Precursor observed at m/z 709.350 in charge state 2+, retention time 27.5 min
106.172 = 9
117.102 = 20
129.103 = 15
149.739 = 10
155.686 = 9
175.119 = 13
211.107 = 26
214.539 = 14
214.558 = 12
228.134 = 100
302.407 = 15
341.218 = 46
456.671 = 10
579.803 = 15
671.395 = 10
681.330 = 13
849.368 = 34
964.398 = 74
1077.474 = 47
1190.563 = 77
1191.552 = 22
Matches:
1. VQLLDSSNQEER (prob. 90%)
Modifications: none
Intensity explained: 71%
From protein: Inter-alpha-trypsin inhibitor heavy chain H4 (ITIH4, Q14624)
Location: 360-371
Protein's organism: Homo sapiens
What each peak is:
m/z 175.119: y1+
m/z 211.107: b2-NH3+
m/z 228.134: b2+
m/z 341.218: b3+
m/z 849.368: y7+
m/z 964.398: y8+
m/z 1077.474: y9+
m/z 1190.563: y10+

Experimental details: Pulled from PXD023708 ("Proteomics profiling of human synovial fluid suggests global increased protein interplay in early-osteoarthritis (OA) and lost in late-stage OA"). The sample was prepared from Homo sapiens. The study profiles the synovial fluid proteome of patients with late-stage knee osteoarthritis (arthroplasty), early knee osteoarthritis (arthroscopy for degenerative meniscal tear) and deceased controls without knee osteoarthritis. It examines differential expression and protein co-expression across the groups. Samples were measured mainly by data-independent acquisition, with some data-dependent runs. Enzyme: trypsin. Spectra were recorded on Q Exactive HF-X using HCD fragmentation.